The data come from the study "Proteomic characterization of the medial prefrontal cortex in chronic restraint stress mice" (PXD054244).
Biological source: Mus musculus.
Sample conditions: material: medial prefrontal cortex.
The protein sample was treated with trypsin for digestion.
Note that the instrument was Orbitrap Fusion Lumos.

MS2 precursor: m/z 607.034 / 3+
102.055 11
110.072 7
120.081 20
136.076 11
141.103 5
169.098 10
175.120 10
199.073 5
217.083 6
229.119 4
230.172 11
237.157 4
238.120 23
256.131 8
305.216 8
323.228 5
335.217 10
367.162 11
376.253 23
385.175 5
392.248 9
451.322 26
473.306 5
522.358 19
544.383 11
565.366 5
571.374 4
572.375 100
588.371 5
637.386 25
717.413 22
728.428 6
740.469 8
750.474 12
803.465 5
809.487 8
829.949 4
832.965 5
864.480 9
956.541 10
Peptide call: (+304.21)-APVPASELLDAK(+304.21)
Conf.: secure, 99%
Elemental formula: C70[13C]14H141N15[15N]4O24
Calculated monoisotopic mass: 1818.0748 Da
Matched intensity: 67%
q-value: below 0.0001
Protein match: Plectin (Plec, Q9QXS1)
Location: 3454-3465
Fragment ions:
102.055  immonium E
141.103  internal-PA-CO
169.098  internal-PA
199.073  internal-SE-H2O
217.083  internal-SE
229.119  internal-LD
238.120  internal-PAS-H2O
256.131  internal-PAS
305.216  whole tag
376.253  b1
385.175  internal-PASE
451.322  y1
473.306  b2
522.358  y2
544.383  a3
572.375  b3
637.386  y3
740.469  b5
750.474  y4
809.487  b6-H2O
956.541  b7
Apparently also in the isolation window: (+304.21)-SPVEFVEYNK(+304.21), charge 3, m/z 607.34; its peaks: y2 565.366, b3 588.371, b4 717.413, y3 728.428, b5 864.480